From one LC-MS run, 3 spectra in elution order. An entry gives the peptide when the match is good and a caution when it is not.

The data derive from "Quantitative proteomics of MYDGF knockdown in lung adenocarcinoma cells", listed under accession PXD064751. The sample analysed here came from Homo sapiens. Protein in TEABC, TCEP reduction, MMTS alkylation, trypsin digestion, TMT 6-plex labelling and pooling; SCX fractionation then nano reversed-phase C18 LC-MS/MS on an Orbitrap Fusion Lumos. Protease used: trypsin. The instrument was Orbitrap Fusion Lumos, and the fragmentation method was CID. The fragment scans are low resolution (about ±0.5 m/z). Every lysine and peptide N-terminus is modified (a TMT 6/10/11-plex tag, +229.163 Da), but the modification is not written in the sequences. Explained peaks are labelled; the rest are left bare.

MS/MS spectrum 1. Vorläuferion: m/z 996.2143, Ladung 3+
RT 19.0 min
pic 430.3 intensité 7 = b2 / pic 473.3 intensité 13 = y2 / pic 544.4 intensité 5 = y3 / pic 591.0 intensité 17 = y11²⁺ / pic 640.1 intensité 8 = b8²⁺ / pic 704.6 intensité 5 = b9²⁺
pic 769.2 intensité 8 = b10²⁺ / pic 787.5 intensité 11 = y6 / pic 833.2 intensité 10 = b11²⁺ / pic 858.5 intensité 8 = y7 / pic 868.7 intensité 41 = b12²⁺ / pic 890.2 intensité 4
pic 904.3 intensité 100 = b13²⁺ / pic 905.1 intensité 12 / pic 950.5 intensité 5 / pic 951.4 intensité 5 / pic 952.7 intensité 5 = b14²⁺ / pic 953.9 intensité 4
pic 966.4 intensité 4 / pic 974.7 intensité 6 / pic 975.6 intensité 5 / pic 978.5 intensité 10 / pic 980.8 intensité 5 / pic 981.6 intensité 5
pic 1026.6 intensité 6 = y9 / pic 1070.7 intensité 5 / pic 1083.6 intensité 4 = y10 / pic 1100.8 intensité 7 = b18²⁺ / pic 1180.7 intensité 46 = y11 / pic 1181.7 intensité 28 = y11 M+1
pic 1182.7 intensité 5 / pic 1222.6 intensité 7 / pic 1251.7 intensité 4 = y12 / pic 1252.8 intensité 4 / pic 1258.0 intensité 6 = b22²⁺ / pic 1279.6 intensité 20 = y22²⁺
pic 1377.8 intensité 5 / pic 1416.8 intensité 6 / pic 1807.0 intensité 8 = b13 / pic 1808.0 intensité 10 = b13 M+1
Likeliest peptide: AEPPKAPEQ[Deamidated]EQAAPGPAAGGEAPK - likely; else AEPPKAPEQEQ[Deamidated]AAPGPAAGGEAPK - unlikely
Too few site-determining ions to place the modification firmly.
Protein: Brain acid soluble protein 1 (BASP1, P80723)

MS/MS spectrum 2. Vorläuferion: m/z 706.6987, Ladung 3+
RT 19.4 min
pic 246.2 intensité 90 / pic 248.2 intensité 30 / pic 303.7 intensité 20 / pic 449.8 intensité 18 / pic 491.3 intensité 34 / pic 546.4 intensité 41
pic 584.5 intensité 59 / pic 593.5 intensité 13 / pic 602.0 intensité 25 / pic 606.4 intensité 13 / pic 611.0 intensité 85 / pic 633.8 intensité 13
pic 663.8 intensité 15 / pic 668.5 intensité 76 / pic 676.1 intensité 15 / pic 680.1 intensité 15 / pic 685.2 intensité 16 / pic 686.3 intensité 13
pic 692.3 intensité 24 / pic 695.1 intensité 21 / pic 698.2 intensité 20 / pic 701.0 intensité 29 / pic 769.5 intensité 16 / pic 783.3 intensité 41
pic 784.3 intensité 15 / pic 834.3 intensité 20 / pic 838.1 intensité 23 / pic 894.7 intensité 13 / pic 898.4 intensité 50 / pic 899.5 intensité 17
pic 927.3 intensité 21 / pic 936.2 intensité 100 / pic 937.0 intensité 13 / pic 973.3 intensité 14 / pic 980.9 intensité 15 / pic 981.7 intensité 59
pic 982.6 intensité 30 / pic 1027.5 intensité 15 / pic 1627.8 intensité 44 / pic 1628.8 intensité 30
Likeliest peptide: no confident match

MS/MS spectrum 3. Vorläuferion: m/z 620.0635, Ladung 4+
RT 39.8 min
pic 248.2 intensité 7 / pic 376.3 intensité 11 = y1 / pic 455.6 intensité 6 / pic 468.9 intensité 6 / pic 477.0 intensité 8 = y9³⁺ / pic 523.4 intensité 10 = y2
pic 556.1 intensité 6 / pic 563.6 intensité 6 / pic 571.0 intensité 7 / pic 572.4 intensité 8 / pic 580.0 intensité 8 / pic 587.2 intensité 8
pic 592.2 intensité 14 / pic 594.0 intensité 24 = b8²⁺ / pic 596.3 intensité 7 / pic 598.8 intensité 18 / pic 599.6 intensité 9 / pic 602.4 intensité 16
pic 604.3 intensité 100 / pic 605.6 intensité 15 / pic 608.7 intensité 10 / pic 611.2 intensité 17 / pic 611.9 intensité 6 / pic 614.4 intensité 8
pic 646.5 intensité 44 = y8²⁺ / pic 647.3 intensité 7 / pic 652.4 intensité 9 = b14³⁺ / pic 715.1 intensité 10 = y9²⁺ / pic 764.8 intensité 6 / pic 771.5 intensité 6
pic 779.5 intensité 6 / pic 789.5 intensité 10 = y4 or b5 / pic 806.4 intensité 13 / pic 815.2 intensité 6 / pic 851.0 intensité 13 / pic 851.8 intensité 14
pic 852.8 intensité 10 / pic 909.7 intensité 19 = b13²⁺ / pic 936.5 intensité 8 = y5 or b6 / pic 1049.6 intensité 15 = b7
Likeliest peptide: EEFT[Dehydrated]AFLHPEEFEHM[Oxidation]K - unlikely; else EE[Dehydrated]FTAFLHPEEFEHM[Oxidation]K - unlikely; else E[Dehydrated]EFTAFLHPEEFEHM[Oxidation]K - unlikely
Too few site-determining ions to place the modification firmly.
Protein: Reticulocalbin-1 (RCN1, Q15293)